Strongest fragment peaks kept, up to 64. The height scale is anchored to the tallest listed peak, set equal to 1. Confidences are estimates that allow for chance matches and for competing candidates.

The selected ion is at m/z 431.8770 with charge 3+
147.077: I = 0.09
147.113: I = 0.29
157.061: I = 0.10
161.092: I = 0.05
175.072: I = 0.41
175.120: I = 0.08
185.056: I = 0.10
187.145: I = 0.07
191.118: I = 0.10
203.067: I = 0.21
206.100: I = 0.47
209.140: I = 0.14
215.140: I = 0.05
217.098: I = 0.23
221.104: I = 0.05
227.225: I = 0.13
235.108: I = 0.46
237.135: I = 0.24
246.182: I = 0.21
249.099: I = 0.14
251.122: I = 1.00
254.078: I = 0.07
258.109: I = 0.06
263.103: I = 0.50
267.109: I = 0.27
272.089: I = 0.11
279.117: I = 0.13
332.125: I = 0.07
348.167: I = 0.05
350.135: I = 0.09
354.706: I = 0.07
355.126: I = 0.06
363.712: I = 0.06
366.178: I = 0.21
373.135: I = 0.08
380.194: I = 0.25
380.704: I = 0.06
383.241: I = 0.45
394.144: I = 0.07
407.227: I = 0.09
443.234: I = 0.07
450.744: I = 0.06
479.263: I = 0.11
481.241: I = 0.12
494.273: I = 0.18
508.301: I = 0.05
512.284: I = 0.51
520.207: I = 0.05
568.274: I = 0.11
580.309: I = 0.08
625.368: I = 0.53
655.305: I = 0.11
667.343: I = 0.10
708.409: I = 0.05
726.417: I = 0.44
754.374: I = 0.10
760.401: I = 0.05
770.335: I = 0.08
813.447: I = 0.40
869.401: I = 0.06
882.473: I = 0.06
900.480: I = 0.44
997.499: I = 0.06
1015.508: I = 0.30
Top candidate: MFDSSTLEHVK
Estimated probability: 99%
Alternatives: none
Mods: none; Calculated monoisotopic mass: 1292.6071 Da; Precursor mass error: +1.6 ppm; Share of listed intensity explained: 79%; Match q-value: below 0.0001; Source protein: Eukaryotic translation initiation factor 3 subunit I (eif3i, Q7ZV55); Position in protein: 214-224; Observed mass: 1292.609 Da
Explained peaks:
147.077: I = 0.09 int. SS-CO
147.113: I = 0.29 y1
157.061: I = 0.10 int. SS-H2O
161.092: I = 0.05 none
175.072: I = 0.41 int. SS
175.120: I = 0.08 none
185.056: I = 0.10 int. DS-H2O
187.145: I = 0.07 int. TL-CO
191.118: I = 0.10 none
203.067: I = 0.21 int. DS
206.100: I = 0.47 none
209.140: I = 0.14 int. HV-CO
215.140: I = 0.05 int. TL
217.098: I = 0.23 none
221.104: I = 0.05 none
227.225: I = 0.13 none
235.108: I = 0.46 int. FD-CO
237.135: I = 0.24 int. HV
246.182: I = 0.21 y2
249.099: I = 0.14 int. EH-H2O
251.122: I = 1.00 a2
254.078: I = 0.07 none
258.109: I = 0.06 none
263.103: I = 0.50 int. FD
267.109: I = 0.27 int. EH
272.089: I = 0.11 none
279.117: I = 0.13 b2
332.125: I = 0.07 int. FDS-H2O
348.167: I = 0.05 int. EHV-H2O
350.135: I = 0.09 int. FDS
354.706: I = 0.07 y6-H2O++
355.126: I = 0.06 none
363.712: I = 0.06 y6++
366.178: I = 0.21 int. EHV
373.135: I = 0.08 none
380.194: I = 0.25 int. LEH
380.704: I = 0.06 none
383.241: I = 0.45 y3
394.144: I = 0.07 b3
407.227: I = 0.09 y7++
443.234: I = 0.07 none
450.744: I = 0.06 y8++
479.263: I = 0.11 int. LEHV
481.241: I = 0.12 int. TLEH
494.273: I = 0.18 y4-H2O
508.301: I = 0.05 none
512.284: I = 0.51 y4
520.207: I = 0.05 none
568.274: I = 0.11 none
580.309: I = 0.08 none
625.368: I = 0.53 y5
655.305: I = 0.11 none
667.343: I = 0.10 none
708.409: I = 0.05 y6-H2O
726.417: I = 0.44 y6
754.374: I = 0.10 none
760.401: I = 0.05 none
770.335: I = 0.08 none
813.447: I = 0.40 y7
869.401: I = 0.06 none
882.473: I = 0.06 y8-H2O
900.480: I = 0.44 y8
997.499: I = 0.06 y9-H2O
1015.508: I = 0.30 y9

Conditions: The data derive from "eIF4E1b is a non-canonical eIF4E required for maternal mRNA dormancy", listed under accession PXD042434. Organism: Danio rerio. Proteins were subjected to digestion with trypsin. Note that fragmentation was by HCD.